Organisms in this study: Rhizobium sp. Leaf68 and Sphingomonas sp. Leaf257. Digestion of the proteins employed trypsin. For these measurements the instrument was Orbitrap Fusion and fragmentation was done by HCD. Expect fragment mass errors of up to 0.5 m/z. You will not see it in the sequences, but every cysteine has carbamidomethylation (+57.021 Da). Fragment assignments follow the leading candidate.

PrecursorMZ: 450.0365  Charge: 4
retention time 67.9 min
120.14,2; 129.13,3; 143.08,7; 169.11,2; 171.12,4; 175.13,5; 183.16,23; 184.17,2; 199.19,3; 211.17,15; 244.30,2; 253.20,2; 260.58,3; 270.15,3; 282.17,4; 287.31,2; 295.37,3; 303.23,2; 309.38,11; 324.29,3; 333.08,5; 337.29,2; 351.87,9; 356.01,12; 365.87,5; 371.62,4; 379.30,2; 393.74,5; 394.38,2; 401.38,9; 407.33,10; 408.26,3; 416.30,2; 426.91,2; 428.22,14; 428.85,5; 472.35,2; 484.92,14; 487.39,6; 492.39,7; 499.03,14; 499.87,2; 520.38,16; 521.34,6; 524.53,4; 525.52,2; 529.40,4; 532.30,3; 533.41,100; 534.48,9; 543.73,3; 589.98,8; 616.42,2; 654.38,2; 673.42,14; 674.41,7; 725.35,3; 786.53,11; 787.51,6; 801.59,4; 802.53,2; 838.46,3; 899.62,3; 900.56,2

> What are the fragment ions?
175.13 [y1 +R]; 303.23 [y2 +K]; 416.30 [y3 +I]; 487.39 [y4 +A]; 616.42 [y5 +E]; 673.42 [y6 +G]; 786.53 [y7 +L]; 899.62 [y8 +L]; 499.03 [y9++ +P]; 270.15 [b2 +IR]; 407.33 [b3 +H]; 520.38 [b4 +L]; 309.38 [b5++ +P]; 801.59 [b7 +IA]; 401.38 [b7++]; 379.30 [a3]; 408.26 [b3 isotope]; 521.34 [b4 isotope]; 674.41 [y6 isotope]; 787.51 [y7 isotope]; 802.53 [b7 isotope]

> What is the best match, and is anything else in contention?
IRHLPIAPLLGEAIKR (prob. 0.99)